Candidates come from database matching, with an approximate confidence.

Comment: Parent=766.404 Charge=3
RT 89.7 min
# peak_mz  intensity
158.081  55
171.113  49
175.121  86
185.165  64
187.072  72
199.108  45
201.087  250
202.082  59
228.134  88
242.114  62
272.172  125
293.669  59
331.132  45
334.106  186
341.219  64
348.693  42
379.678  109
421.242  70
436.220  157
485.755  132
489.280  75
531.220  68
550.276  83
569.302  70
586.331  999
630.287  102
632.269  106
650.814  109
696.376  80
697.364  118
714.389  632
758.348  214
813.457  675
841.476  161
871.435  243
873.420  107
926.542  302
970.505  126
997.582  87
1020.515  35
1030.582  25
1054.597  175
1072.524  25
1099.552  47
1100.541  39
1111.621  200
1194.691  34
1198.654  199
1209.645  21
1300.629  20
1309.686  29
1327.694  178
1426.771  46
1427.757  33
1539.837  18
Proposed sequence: MQQVEAALQPETLRRWGQR (prob. 0.60)
Observed mass: 2296.190 Da
Peak labels: 175.12 is y1, 758.35 is b7, 841.48 is y14(2+), 871.44 is b8, 1054.60 is y8-H2O, 1426.77 is y11, 1539.84 is y12

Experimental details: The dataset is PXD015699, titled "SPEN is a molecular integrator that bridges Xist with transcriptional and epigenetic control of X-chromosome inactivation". Origin (species): Mus musculus. Experimental condition: material: nuclear extract; extract: GFP-trap immunoprecipitate. Protein cleavage by trypsin. How were the spectra acquired? On Q Exactive HF-X, using HCD.